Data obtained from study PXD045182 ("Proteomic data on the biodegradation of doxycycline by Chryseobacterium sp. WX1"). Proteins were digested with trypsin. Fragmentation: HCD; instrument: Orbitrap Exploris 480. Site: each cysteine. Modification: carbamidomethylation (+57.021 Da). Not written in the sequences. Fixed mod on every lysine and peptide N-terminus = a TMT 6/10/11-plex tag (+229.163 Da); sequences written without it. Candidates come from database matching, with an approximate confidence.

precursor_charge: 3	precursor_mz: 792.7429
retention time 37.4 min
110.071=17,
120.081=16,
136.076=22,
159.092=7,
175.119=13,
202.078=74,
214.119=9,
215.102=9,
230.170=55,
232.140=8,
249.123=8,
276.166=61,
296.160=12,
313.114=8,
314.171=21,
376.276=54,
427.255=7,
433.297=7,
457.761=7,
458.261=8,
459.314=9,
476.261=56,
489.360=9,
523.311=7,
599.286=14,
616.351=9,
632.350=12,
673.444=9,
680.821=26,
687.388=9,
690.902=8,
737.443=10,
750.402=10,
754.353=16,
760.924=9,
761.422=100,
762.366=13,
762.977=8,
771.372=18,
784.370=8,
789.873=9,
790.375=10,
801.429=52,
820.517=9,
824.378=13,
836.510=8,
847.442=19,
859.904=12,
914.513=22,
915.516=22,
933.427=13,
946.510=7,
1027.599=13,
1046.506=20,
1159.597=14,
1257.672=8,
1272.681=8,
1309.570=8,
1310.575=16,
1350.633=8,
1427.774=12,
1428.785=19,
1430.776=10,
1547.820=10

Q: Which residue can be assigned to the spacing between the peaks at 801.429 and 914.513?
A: The gap equals 113.084 and corresponds to leucine or isoleucine (L/I), which has a residue mass of 113.084.

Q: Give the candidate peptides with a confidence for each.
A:
1. AEVSANIIDQCVSQGVPFGR (confidence 0.99)

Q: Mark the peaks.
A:
175.119  y1 +R
232.140  y2 +G
476.261  y4 +PF
632.350  y6 +GV
847.442  y8 +SQ
946.510  y9 +V
616.351  b4
687.388  b5 +A
801.429  b6 +N
914.513  b7 +I
1027.599  b8 +I
120.081  F immonium
230.170  cleaved tag
915.516  b7 iso1

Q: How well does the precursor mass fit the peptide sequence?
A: Since the calculated m/z is 792.7442, the error works out to -1.6 ppm.

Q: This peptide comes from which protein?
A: succinate dehydrogenase (EG352_12545, A0AAD0YW49, Chryseobacterium indologenes), residues 118 to 137 (other genes whose proteins hold it: 2).